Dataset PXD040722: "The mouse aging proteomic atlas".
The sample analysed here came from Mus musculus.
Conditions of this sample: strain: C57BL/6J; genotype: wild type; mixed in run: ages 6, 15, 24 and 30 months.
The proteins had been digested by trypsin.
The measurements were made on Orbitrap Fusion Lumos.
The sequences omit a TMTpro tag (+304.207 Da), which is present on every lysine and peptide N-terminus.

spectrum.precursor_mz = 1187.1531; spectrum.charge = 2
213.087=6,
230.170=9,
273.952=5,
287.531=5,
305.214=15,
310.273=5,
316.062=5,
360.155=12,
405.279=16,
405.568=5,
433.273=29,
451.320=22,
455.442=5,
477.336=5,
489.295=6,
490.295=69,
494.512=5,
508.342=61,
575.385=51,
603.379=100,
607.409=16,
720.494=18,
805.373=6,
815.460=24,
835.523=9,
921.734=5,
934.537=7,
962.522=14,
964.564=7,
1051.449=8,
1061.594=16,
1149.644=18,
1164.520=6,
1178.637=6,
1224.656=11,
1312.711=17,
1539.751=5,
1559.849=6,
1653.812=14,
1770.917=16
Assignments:
- 213.087: int PD
- 305.214: intact tag
- 360.155: int PDF
- 405.279: a1
- 433.273: b1
- 451.320: y1
- 490.295: b2
- 508.342: y2
- 575.385: a3
- 603.379: b3
- 607.409: y3
- 720.494: y4
- 815.460: b5
- 835.523: y5
- 934.537: a6
- 962.522: b6
- 964.564: y6
- 1061.594: b7
- 1149.644: y8
- 1178.637: precursor-17(2+)
- 1224.656: b8
- 1312.711: y9
- 1653.812: b12
- 1770.917: y13
Call: QGIPDFVYGQEDLVGK [0.99]
Modifications: only the fixed ones; Explained intensity: 86%; Bond coverage: 13 of 15; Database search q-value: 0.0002; From protein: GDP-D-glucose phosphorylase 1 (Gdpgp1, Q3TLS3); Residues: 24-39; Organism: Mus musculus; Order not shown by the fragments: P4-D5, G9-Q10